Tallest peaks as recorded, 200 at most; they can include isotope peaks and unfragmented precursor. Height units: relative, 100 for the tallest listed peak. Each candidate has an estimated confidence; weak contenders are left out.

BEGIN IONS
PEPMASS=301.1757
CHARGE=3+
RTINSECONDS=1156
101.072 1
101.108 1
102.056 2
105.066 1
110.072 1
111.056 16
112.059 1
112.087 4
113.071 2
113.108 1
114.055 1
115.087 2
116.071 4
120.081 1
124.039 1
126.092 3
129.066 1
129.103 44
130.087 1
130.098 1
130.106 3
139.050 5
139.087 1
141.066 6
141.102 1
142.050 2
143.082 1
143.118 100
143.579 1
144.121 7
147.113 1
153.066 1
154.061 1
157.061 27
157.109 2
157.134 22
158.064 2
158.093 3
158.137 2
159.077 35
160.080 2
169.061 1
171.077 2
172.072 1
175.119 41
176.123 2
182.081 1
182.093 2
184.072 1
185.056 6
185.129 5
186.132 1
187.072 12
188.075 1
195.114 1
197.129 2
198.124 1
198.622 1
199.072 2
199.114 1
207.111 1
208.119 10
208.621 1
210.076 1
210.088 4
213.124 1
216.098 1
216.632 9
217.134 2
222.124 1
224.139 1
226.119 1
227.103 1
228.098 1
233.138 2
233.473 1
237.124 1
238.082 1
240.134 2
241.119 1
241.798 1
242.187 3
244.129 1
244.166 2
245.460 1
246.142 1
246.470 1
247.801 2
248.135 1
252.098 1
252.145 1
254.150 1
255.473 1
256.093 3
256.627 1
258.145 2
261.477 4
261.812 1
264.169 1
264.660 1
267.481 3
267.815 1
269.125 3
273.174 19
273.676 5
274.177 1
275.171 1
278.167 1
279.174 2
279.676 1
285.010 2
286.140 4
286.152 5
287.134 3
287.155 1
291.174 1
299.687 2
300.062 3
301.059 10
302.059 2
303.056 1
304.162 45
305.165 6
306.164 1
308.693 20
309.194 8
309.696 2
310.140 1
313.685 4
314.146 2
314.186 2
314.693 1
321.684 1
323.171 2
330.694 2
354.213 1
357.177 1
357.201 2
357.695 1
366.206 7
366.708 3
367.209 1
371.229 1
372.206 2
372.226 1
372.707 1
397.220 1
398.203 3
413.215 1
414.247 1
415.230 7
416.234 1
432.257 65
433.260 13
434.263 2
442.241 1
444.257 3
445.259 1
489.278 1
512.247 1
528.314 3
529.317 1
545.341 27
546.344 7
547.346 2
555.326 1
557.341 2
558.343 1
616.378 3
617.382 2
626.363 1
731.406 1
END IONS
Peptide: VGEAIREK
Certainty: 0.45
Competing matches: VGEALREK (0.45)
Observed mass: 900.505 Da
Explained peaks (top candidate): K immonium = 101.108, E immonium = 102.056, R-NH3 immonium = 112.087, a(2) = 129.103, y(1)-NH3 = 130.087, a(2) isotope = 130.106, b(2)-H2O = 139.087, y(1) = 147.113, y(3)-NH3 2+ = 208.119, y(3)-NH3 2+ isotope = 208.621, y(3) 2+ = 216.632, y(3) 2+ isotope = 217.134, a(3) = 258.145, y(4)-H2O 2+ = 264.169, y(4)-NH3 2+ = 264.660, y(4) 2+ = 273.174, y(4) 2+ isotope = 273.676, y(4) 2+ 2nd isotope = 274.177, b(3) = 286.140, y(5) 2+ = 308.693, y(5) 2+ isotope = 309.194, y(5) 2+ 2nd isotope = 309.696, b(6) 2+ = 313.685, b(6) 2+ isotope = 314.186, b(4) = 357.177, y(3)-H2O = 414.247, y(3)-NH3 = 415.230, y(3)-NH3 isotope = 416.234, y(3) = 432.257, y(3) isotope = 433.260, y(3) 2nd isotope = 434.263, y(4)-NH3 = 528.314, y(4)-NH3 isotope = 529.317, y(4) = 545.341, y(4) isotope = 546.344, y(4) 2nd isotope = 547.346, y(5) = 616.378, y(5) isotope = 617.382, b(6) = 626.363

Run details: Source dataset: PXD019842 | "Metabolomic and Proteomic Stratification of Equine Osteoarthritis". Species of origin: Equus caballus. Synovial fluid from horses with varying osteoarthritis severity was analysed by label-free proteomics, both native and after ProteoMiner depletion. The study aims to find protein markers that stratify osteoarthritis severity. Sample conditions: material: synovial fluid; extract: native (no depletion). Enzymatic digestion was performed using trypsin. Instrument for these spectra: Q Exactive.